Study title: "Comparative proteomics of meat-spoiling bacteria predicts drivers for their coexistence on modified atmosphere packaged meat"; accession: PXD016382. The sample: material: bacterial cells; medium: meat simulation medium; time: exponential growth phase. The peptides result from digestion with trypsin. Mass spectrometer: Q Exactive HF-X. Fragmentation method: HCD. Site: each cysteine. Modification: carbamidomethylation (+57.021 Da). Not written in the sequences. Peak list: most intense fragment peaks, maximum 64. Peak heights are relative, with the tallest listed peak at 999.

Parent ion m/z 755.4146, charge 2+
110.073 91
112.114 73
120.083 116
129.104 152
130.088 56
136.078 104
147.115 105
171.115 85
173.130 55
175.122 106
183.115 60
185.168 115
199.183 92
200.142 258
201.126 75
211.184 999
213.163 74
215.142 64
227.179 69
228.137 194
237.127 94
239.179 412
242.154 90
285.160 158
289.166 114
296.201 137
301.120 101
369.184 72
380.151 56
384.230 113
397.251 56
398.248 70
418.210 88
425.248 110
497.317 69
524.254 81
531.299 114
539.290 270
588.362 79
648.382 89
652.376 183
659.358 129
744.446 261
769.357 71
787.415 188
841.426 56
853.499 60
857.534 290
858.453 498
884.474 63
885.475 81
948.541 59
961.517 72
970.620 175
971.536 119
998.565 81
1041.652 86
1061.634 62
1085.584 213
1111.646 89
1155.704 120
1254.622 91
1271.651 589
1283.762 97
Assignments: a2 = 211.184 | y11 = 1271.651 | y7 = 858.453 | b2 = 239.179 | b5 = 539.290 | int NI-CO = 200.142 | y9 = 1085.584 | int NI = 228.137 | y6 = 787.415 | b6 = 652.376 | b3 = 296.201 | y5 = 659.358 | y8 = 971.536 | y2 = 289.166 | y4 = 531.299 | b4 = 425.248 | y1 = 175.122 | int GEN = 301.120 | y11-NH3 = 1254.622 | int QL = 242.154 | y3 = 418.210 | a1 = 112.114 | b9-H2O = 961.517 | y7-NH3 = 841.426 | a4 = 397.251
Best candidate: (+26)-LVGENIAQQLENR, probability 0.80